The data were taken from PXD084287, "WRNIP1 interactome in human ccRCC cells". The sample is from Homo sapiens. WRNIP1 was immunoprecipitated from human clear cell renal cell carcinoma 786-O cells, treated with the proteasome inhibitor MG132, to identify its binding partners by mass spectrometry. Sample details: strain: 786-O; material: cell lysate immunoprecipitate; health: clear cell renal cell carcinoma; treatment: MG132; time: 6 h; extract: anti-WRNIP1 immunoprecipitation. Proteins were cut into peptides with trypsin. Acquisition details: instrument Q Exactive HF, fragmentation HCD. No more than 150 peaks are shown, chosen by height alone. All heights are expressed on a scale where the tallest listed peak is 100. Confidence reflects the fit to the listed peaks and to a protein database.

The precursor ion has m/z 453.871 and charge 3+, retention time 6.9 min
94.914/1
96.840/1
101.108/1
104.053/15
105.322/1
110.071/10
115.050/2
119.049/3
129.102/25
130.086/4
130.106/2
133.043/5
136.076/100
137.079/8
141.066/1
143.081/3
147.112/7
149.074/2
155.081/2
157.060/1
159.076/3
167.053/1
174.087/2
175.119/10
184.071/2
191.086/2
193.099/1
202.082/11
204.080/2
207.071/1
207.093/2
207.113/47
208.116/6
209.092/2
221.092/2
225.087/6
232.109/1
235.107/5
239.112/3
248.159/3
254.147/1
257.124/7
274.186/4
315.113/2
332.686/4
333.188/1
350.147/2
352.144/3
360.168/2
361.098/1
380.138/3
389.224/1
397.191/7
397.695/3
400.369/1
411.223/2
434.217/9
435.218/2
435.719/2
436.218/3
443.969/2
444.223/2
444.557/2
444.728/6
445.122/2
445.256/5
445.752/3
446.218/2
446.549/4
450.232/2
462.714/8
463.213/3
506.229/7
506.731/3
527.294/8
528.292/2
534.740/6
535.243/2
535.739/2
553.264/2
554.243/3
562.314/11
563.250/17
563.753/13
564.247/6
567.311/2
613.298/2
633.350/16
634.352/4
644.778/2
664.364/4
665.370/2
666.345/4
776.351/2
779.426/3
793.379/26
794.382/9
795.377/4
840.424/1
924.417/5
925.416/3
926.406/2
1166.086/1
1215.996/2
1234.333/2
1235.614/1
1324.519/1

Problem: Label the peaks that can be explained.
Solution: 175.119 is y1, 274.186 is y2, 434.217 is y3, 562.314 is y4, 633.350 is y5, 793.379 is y6, 397.191 is y6(2+), 924.417 is y7, 462.714 is y7(2+), 506.229 is y8(2+), 534.740 is y9(2+), 563.250 is y10(2+), 644.778 is y11(2+), 235.107 is b2, 776.351 is y6-NH3, 554.243 is y10-H2O(2+), 207.113 is a2, 115.050 is GG internal, 184.071 is GGS-H2O internal, 202.082 is GGS internal, 221.092 is YG internal, 360.168 is C(+57.02)AK internal, 101.108 is imm K, 104.053 is imm M, 133.043 is imm C(cam), 136.076 is imm Y, 137.079 is imm Y iso1, 208.116 is a2 iso1, 397.695 is y6(2+) iso1, 435.218 is y3 iso1, 463.213 is y7(2+) iso1, 506.731 is y8(2+) iso1, 535.243 is y9(2+) iso1, 563.753 is y10(2+) iso1, 634.352 is y5 iso1, 794.382 is y6 iso1, 925.416 is y7 iso1

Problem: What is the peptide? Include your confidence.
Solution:
* AYGGSMC(+57.02)AKC(+57.02)VR [0.99]

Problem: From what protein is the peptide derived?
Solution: Large ribosomal subunit protein eL34 (RPL34, P49207), residues 77 to 88.

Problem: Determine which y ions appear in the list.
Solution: y1, y2, y3, y4, y5, y6, y7, y8, y9, y10 and y11.

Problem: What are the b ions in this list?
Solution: b2.